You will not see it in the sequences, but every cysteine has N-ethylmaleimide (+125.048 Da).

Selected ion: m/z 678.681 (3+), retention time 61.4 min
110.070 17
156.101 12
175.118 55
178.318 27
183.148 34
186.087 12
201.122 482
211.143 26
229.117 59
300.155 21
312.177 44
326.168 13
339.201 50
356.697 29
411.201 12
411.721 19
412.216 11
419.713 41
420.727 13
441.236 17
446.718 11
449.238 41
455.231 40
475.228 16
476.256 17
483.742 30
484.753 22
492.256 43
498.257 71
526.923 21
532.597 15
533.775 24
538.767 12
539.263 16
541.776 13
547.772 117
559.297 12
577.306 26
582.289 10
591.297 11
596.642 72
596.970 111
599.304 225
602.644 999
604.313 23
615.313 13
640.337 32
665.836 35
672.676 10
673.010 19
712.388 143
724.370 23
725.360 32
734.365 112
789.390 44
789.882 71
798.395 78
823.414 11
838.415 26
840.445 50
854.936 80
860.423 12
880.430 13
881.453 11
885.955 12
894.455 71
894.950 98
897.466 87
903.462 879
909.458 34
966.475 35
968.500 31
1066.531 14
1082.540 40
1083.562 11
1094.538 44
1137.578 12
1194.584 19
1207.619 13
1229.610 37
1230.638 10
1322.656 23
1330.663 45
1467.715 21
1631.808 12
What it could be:
#1 DIPLQHTFNAGQITWHR [near certain]
PTMs: none
Chemical formula: C92H136N28O25
Intensity explained: 83%
Backbone bonds with an ion: 16 of 16
Peptide ends: one end was not made by the enzyme
Order not shown by the fragments: none
Peak assignments:
* 110.070 = immonium H
* 175.118 = y1
* 183.148 = IP-CO internal
* 186.087 = NA internal
* 201.122 = a2
* 211.143 = IP internal
* 229.117 = b2
* 300.155 = y4^2+
* 312.177 = y2
* 326.168 = b3
* 339.201 = PLQ internal
* 356.697 = y5^2+
* 411.721 = y6-H2O^2+
* 412.216 = y6-NH3^2+
* 420.727 = y6^2+
* 449.238 = y7^2+
* 484.753 = y8^2+
* 498.257 = y3
* 533.775 = b9^2+
* 541.776 = y9^2+
* 577.306 = PLQHT internal
* 599.304 = y4
* 602.644 = y15^3+
* 615.313 = y10^2+
* 640.337 = y16^3+
* 665.836 = y11^2+
* 672.676 = parent-H2O^3+
* 673.010 = parent-NH3^3+
* 712.388 = y5
* 725.360 = y12-H2O^2+
* 734.365 = y12^2+
* 789.390 = y13-H2O^2+
* 789.882 = y13-NH3^2+
* 798.395 = y13^2+
* 823.414 = y6-NH3
* 840.445 = y6
* 854.936 = y14^2+
* 880.430 = y7-NH3
* 894.455 = y15-H2O^2+
* 894.950 = y15-NH3^2+
* 897.466 = y7
* 903.462 = y15^2+
* 968.500 = y8
* 1066.531 = b9
* 1082.540 = y9
* 1137.578 = b10
* 1194.584 = b11
* 1229.610 = y10
* 1322.656 = b12
* 1330.663 = y11
* 1467.715 = y12

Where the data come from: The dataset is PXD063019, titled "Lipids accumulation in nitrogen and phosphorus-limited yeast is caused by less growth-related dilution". The study's record names Yarrowia lipolytica and Rhodotorula toruloides. Sample conditions: strain: IFO0880; material: cells; method: label-free data-dependent acquisition, Orbitrap Fusion Lumos. Proteins were cut into peptides with trypsin. Fragmented using HCD.